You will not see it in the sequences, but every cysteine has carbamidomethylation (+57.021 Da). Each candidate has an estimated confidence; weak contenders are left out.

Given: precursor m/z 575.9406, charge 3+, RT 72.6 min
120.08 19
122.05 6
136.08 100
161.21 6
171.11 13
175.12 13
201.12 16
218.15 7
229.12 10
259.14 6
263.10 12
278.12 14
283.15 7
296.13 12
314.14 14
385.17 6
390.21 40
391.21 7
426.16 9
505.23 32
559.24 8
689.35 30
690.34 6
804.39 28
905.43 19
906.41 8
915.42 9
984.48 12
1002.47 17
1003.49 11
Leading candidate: GGYFDLAPTDLADNTR
Confidence: 99%
Precursor error: -0.4 ppm
Observed mass: 1724.800 Da
Explained peaks: {"120.08": "Imm-F", "136.08": "Imm-Y", "175.12": "y1+", "201.12": "internal DL-CO", "229.12": "internal DL", "259.14": "y2-NH3+", "263.10": "internal FD", "278.12": "b3+", "314.14": "internal PTD", "390.21": "y3+", "426.16": "internal YFD", "505.23": "y4+", "559.24": "y5-NH3+", "689.35": "y6+", "804.39": "y7+", "905.43": "y8+", "984.48": "y9-H2O+", "1002.47": "y9+"}

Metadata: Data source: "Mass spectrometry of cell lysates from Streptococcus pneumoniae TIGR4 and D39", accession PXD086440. Species in the dataset: Streptococcus pneumoniae TIGR4 and Streptococcus pneumoniae D39. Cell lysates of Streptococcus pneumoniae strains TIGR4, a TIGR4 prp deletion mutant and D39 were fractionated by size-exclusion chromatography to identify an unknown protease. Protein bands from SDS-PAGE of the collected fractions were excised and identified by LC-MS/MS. Sample conditions: strain: TIGR4; genotype: wild type; material: cell lysate; extract: size-exclusion fractions 4-5, >10 kDa, SDS-PAGE band. The sample was digested using trypsin. Instrument used: Q Exactive HF.